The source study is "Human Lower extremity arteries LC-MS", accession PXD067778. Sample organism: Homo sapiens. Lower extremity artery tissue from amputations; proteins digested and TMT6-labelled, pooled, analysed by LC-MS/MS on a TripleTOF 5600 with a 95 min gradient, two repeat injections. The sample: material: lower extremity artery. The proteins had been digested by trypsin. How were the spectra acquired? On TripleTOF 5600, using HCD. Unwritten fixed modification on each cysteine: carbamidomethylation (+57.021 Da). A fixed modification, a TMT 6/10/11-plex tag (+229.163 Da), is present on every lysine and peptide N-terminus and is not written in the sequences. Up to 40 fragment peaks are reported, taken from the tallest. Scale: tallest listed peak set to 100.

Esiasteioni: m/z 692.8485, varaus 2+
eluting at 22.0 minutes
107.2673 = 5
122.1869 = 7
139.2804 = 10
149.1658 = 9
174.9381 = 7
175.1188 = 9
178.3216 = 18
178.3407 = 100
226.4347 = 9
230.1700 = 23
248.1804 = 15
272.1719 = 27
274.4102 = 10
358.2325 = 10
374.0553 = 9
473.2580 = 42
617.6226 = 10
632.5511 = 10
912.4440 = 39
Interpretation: QDPPETSEPR [probable]
Calculated monoisotopic mass: 1383.6833 Da
Error: -0.6 ppm
Explained intensity: 41%
Bond coverage: 4 of 9
From protein: Laminin subunit alpha-4 (LAMA4, Q16363)
Position in protein: 45-54
Taxon: Homo sapiens
Measured neutral mass: 1383.682 Da
Residues the ladder does not order: P3-E8
Ions assigned: 175.1188 y1+ | 230.1700 tag ion | 272.1719 y2+ | 358.2325 b1+ | 473.2580 b2+ | 912.4440 y8+